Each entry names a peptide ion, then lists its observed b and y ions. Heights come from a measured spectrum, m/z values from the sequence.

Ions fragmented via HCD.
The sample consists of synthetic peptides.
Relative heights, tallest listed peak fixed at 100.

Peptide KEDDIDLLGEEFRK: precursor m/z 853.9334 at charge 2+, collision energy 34
(147.11 : 100) = y1+,
(258.14 : 39) = b2+,
(373.17 : 49) = b3+,
(450.28 : 64) = y3+,
(765.39 : 84) = y6+,
(878.47 : 70) = y7+,
(991.56 : 55) = y8+,
(1219.67 : 45) = y10+

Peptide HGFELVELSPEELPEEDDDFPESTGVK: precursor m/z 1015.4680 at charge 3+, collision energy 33
(147.11 : 11) = y1+,
(195.09 : 9) = b2+,
(246.18 : 3) = y2+,
(303.20 : 11) = y3+,
(342.16 : 6) = b3+,
(342.18 : 2) = b6++,
(359.19 : 2) = y7++,
(404.25 : 14) = y4+,
(406.70 : 3) = b7++,
(463.24 : 4) = b8++,
(471.20 : 16) = b4+,
(491.28 : 23) = y5+,
(506.76 : 3) = b9++,
(584.28 : 31) = b5+,
(620.33 : 6) = y6+,
(683.35 : 50) = b6+,
(717.38 : 100) = y7+,
(782.84 : 37) = y14++,
(812.39 : 57) = b7+,
(839.38 : 3) = y15++,
(864.45 : 46) = y8+,
(925.48 : 57) = b8+,
(979.47 : 20) = y9+,
(1012.51 : 87) = b9+,
(1016.95 : 2) = y18++,
(1094.50 : 18) = y10+,
(1209.53 : 23) = y11+,
(1238.61 : 12) = b11+,
(1338.57 : 26) = y12+,
(1367.65 : 37) = b12+,
(1467.61 : 13) = y13+,
(1480.73 : 27) = b13+,
(1564.66 : 77) = y14+,
(1677.75 : 3) = y15+,
(1806.79 : 2) = y16+

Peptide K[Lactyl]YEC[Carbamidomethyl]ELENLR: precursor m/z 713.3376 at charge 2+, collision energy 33
(175.12 : 100) = y1+,
(288.20 : 15) = y2+,
(364.19 : 21) = b2+,
(402.25 : 32) = y3+,
(493.23 : 28) = b3+,
(531.29 : 16) = y4+,
(644.37 : 36) = y5+,
(773.42 : 23) = y6+

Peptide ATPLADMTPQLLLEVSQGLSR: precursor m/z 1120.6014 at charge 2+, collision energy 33
(175.12 : 12) = y1+,
(262.15 : 2) = y2+,
(270.14 : 6) = b3+,
(383.23 : 6) = b4+,
(432.26 : 3) = y4+,
(454.27 : 3) = b5+,
(647.35 : 12) = y6+,
(700.33 : 3) = b7+,
(720.41 : 3) = y13++,
(746.42 : 9) = y7+,
(801.38 : 4) = b8+,
(875.46 : 10) = y8+,
(988.54 : 16) = y9+,
(1034.56 : 3) = y19++,
(1101.63 : 12) = y10+,
(1214.71 : 7) = y11+,
(1439.82 : 100) = y13+,
(1540.87 : 11) = y14+,
(1671.91 : 11) = y15+,
(1786.94 : 10) = y16+,
(1857.97 : 4) = y17+

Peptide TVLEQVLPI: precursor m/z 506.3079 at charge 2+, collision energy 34
(201.12 : 13) = b2+,
(229.15 : 100) = y2+,
(314.21 : 8) = b3+,
(443.25 : 4) = b4+,
(571.31 : 6) = b5+,
(670.38 : 9) = b6+

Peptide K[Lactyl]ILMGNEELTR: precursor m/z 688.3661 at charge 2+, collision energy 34
(175.12 : 16) = y1+,
(276.17 : 2) = y2+,
(314.21 : 29) = b2+,
(389.25 : 4) = y3+,
(427.29 : 16) = b3+,
(518.29 : 4) = y4+,
(647.34 : 3) = y5+,
(761.38 : 4) = y6+,
(818.40 : 44) = y7+,
(949.44 : 45) = y8+,
(1062.52 : 100) = y9+,
(1175.61 : 12) = y10+

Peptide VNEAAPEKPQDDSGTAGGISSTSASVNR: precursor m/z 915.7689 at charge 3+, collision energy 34
(175.12 : 21) = y1+,
(214.12 : 25) = b2+,
(289.16 : 5) = y2+,
(343.16 : 24) = b3+,
(414.20 : 15) = b4+,
(475.26 : 12) = y4+,
(485.24 : 15) = b5+,
(546.30 : 7) = y5+,
(633.33 : 21) = y6+,
(734.38 : 20) = y7+,
(821.41 : 36) = y8+,
(908.44 : 100) = y9+,
(953.94 : 6) = y20++,
(1017.99 : 9) = y21++,
(1021.53 : 19) = y10+,
(1078.55 : 23) = y11+,
(1131.04 : 14) = y23++,
(1135.57 : 67) = y12+,
(1206.61 : 20) = y13+,
(1364.68 : 6) = y15+,
(1451.71 : 8) = y16+,
(1906.87 : 7) = y20+

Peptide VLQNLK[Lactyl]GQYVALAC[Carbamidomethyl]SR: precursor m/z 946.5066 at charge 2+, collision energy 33
(175.12 : 100) = y1+,
(213.16 : 6) = b2+,
(341.22 : 15) = b3+,
(455.26 : 11) = b4+,
(1124.55 : 12) = y10+

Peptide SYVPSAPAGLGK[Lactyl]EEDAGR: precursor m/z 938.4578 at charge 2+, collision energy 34
(175.12 : 35) = y1+,
(251.10 : 41) = b2+,
(303.18 : 24) = y3+,
(350.17 : 5) = b3+,
(636.31 : 39) = y12++,
(671.83 : 9) = y13++,
(676.29 : 6) = y6+,
(763.88 : 21) = y15++,
(933.43 : 28) = y8+,
(1046.51 : 8) = y9+,
(1103.53 : 27) = y10+,
(1174.57 : 13) = y11+,
(1271.62 : 100) = y12+,
(1342.66 : 5) = y13+,
(1429.69 : 10) = y14+,
(1526.74 : 60) = y15+

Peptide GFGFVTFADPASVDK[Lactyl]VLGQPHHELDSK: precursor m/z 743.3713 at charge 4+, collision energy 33
(147.11 : 15) = y1+,
(205.10 : 46) = b2+,
(234.14 : 74) = y2+,
(262.12 : 45) = b3+,
(349.17 : 13) = y3+,
(409.19 : 20) = b4+,
(433.21 : 4) = y7++,
(462.26 : 16) = y4+,
(481.74 : 23) = y8++,
(508.26 : 15) = b5+,
(574.28 : 36) = y10++,
(591.30 : 21) = y5+,
(609.30 : 9) = b6+,
(630.82 : 54) = y11++,
(677.02 : 20) = y18+++,
(680.35 : 37) = y12++,
(715.36 : 7) = y19+++,
(728.36 : 40) = y6+,
(756.37 : 7) = b7+,
(780.41 : 22) = y13++,
(827.41 : 7) = b8+,
(837.93 : 44) = y14++,
(865.42 : 13) = y7+,
(887.46 : 17) = y15++,
(912.46 : 12) = b17++,
(930.98 : 44) = y16++,
(942.44 : 23) = b9+,
(962.47 : 100) = y8+,
(966.49 : 14) = y17++,
(1015.02 : 74) = y18++,
(1072.53 : 18) = y19++,
(1090.53 : 4) = y9+,
(1108.05 : 14) = y20++,
(1110.53 : 8) = b11+,
(1147.55 : 60) = y10+,
(1181.59 : 4) = y21++,
(1197.56 : 6) = b12+,
(1232.11 : 4) = y22++,
(1260.63 : 48) = y11+,
(1296.63 : 2) = b13+,
(1359.70 : 14) = y12+,
(1411.65 : 3) = b14+,
(1559.82 : 6) = y13+,
(1674.84 : 7) = y14+

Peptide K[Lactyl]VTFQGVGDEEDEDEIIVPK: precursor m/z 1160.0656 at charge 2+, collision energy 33
(147.11 : 29) = y1+,
(244.17 : 100) = y2+,
(300.19 : 52) = b2+,
(343.23 : 16) = y3+,
(401.24 : 58) = b3+,
(1487.67 : 25) = y13+,
(1643.76 : 23) = y15+

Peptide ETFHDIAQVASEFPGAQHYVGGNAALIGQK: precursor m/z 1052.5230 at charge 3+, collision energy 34
(147.11 : 37) = y1+,
(332.19 : 98) = y3+,
(445.28 : 71) = y4+,
(515.22 : 25) = b4+,
(558.36 : 35) = y5+,
(630.25 : 100) = b5+,
(743.34 : 60) = b6+,
(814.37 : 29) = b7+,
(928.52 : 34) = y10+,
(942.43 : 56) = b8+,
(1027.59 : 37) = y11+,
(1041.50 : 46) = b9+,
(1112.54 : 26) = b10+